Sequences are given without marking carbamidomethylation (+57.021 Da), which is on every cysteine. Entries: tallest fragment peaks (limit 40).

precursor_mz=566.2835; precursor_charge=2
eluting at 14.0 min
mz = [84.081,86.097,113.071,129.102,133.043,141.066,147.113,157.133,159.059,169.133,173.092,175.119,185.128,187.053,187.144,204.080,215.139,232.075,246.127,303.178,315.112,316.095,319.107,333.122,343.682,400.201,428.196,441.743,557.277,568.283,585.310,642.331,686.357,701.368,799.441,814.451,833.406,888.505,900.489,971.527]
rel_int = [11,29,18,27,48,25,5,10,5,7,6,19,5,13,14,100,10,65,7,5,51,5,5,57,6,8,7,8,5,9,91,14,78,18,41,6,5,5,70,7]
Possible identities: {"CATITPNAQR": "99%"}
Formula: C45H78N16O16S | Monoisotopic mass: 1130.5502 Da | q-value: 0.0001 | Source protein: Isocitrate dehydrogenase [NADP] (Cthe_0285, A3DC45) | Protein positions: 73-82 | Organism: Acetivibrio thermocellus | Neutral mass: 1130.552 Da | Order not shown by the fragments: P6-A8
Interpreted peaks: 204.08 is a2 | 585.31 is y5 | 686.36 is y6 | 900.49 is y8 | 232.08 is b2 | 333.12 is b3 | 315.11 is b3-18 | 133.04 is a1 | 799.44 is y7 | 86.10 is imm(L/I) | 175.12 is y1 | 187.14 is internal TI-28 | 215.14 is internal TI | 568.28 is y5-17 | 441.74 is y8-18(2+) | 428.20 is b4-18 | 971.53 is y9 | 343.68 is y6(2+) | 173.09 is internal AT | 557.28 is prec-18(2+) | 303.18 is y2

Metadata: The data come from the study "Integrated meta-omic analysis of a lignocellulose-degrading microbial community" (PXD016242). The protease here was trypsin. Run on Q Exactive, fragmented with HCD.